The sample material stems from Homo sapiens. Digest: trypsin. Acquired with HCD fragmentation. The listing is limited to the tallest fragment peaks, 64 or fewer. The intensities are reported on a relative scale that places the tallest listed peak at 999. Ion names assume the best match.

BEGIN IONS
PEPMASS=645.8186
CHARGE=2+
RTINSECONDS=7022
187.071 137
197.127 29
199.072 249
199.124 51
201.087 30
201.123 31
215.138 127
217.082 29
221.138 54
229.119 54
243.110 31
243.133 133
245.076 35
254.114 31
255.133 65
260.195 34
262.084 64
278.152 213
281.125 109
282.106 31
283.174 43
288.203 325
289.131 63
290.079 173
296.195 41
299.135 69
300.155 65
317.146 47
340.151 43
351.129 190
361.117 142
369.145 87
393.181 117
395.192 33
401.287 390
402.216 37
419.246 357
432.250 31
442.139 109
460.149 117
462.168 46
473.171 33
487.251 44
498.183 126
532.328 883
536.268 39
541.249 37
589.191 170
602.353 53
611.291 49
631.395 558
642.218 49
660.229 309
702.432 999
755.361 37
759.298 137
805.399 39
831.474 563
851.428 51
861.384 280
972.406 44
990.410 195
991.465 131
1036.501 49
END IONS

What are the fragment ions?
288.203 is y2 +LR, 401.287 is y3 +I, 532.328 is y4 +M, 631.395 is y5 +V, 702.432 is y6 +A, 831.474 is y7 +E, 199.072 is b2 +(pyro)-QS, 460.149 is b4 +TC(cam), 589.191 is b5 +E, 660.229 is b6 +A, 759.298 is b7 +V, 487.251 is y8-H2O++, 282.106 is b3-H2O, 442.139 is b4-H2O, 642.218 is b6-H2O, 201.087 is internal-EA, 262.084 is internal-TC(cam), 290.079 is internal-C(cam)E, 300.155 is internal-EAV, 361.117 is internal-C(cam)EA, 462.168 is internal-TC(cam)EA

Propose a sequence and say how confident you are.
(pyro)-QSTC(cam)EAVMILR
Probability: 99%

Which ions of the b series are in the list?
b2, b4, b5, b6 and b7.

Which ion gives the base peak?
The signal at m/z 702.432 is annotated y6: the last 6 residues (AVMILR), charge 1+.